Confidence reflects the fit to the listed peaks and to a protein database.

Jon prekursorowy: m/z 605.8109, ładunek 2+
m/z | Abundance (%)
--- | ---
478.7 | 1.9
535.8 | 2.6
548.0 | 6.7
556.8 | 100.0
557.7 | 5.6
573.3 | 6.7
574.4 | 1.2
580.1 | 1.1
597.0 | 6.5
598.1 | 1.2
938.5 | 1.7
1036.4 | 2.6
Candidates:
1. (tmt)-RS(ph)PASIDR | 0.50
2. (tmt)-RSPAS(ph)IDR | 0.10
3. something else | 0.40
What each peak is, assuming the first: 1036.4 (b7) | 938.5 (b7-98) | 556.8 (precursor-98^2) | 597.0 (precursor-18^2)

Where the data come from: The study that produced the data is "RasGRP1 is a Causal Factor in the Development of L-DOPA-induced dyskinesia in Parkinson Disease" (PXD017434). The sample derives from Mus musculus. Recorded for this sample: material: striatum; treatment: L-DOPA; extract: phosphopeptide enrichment (Fe-NTA). Proteolysis: trypsin. The fragmentation method was CID, and the measurements were made on Orbitrap Fusion. Low-resolution MS/MS; allow 0.5 m/z on fragment masses.